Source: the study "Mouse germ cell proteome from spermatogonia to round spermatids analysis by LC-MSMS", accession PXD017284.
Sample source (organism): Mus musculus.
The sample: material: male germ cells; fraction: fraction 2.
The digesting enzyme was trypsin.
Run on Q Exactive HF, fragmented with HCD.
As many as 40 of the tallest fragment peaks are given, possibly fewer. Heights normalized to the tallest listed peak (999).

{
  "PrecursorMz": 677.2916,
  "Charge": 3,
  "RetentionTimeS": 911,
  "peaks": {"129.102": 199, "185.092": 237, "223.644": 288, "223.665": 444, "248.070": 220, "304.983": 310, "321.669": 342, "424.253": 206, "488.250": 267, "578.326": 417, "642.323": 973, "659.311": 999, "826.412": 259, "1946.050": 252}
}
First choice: SC(cam)SQAGHAGSSSSPSPGPPM(ox)K (60%); alternatively anything else (40%)
Measured neutral mass: 2028.853 Da
What each peak is: y6 642.323; y6-CH4SO 578.326; y6++ 321.669; y4 488.250; y8 826.412; b2 248.070; y4-CH4SO 424.253; y1-H2O 129.102